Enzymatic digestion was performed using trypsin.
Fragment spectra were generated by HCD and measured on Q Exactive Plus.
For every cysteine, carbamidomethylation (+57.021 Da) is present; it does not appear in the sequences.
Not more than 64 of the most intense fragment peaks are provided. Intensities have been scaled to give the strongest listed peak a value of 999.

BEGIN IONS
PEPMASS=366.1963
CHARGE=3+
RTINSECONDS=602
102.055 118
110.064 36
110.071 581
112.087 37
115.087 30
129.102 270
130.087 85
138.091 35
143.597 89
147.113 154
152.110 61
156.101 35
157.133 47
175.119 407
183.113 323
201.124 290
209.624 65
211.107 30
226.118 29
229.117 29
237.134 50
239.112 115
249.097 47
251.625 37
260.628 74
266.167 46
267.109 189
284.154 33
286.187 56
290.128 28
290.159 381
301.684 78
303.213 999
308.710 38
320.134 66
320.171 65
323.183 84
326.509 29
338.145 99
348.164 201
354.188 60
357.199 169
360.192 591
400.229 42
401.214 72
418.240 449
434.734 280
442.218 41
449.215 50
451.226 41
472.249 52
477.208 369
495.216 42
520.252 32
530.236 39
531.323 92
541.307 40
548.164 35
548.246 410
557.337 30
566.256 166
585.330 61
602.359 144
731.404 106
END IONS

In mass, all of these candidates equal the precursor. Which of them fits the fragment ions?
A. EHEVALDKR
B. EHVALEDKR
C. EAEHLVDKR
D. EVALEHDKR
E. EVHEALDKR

E

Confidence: very high
Ion assignments:
303.21	y2
360.19	prec-H2O 3+
110.07	H immonium
418.24	y3
548.25	b5-H2O
175.12	y1
290.16	y7 3+
477.21	b4-H2O
201.12	a2
434.73	y7 2+
348.16	b3-H2O
267.11	int HE
357.20	y6-H2O 2+
566.26	b5
602.36	y5
102.06	a1
239.11	int HE-CO
731.40	y6
338.15	int HEA
531.32	y4
143.60	y2-NH3 2+
323.18	y8 3+
301.68	y5 2+
401.21	y3-NH3
320.13	int HEA-H2O
209.62	y3 2+
585.33	y5-NH3
152.11	y2 2+
286.19	y2-NH3
237.13	int VH
249.10	int HE-H2O
266.17	y4 2+
495.22	b4
400.23	y3-H2O
451.23	int HEAL
112.09	R-NH3 immonium
211.11	b2-H2O
229.12	b2